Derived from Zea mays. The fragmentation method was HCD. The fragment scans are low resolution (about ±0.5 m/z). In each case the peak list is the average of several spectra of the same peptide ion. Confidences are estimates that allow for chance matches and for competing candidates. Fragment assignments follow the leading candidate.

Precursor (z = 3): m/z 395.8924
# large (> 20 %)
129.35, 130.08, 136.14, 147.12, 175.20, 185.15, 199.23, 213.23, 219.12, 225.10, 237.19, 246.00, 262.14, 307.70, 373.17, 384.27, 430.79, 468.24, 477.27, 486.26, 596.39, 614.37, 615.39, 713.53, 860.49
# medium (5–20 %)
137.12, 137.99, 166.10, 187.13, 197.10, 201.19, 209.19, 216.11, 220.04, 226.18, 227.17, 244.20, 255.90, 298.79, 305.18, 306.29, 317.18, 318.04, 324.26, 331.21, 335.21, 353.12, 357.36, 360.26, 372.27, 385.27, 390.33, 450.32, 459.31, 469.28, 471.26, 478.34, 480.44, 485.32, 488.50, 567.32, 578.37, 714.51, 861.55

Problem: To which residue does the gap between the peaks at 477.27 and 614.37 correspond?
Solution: They sit 137.10 apart, and that matches histidine (H) (residue mass 137.06).

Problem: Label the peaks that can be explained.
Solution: 147.12 y(1), 262.14 y(2), 477.27 y(4), 614.37 y(5), 307.70 y(5)^2, 713.53 y(6), 357.36 y(6)^2, 860.49 y(7), 430.79 y(7)^2, 480.44 y(8)^2, 227.17 b(2), 130.08 y(1)-NH3, 244.20 y(2)-H2O, 372.27 y(3)-H2O, 459.31 y(4)-H2O, 209.19 b(2)-H2O, 199.23 a(2), 478.34 y(4)+i, 615.39 y(5)+i, 714.51 y(6)+i, 861.55 y(7)+i

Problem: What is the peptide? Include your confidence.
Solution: ILVFVHSQDK
Conf.: 99%

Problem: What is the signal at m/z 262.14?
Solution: The signal at m/z 262.14 corresponds to y(2), namely the last 2 residues (DK), charge 1+.

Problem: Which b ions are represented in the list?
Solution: b2.

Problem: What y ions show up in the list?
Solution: y1, y2, y4, y5, y6, y7 and y8.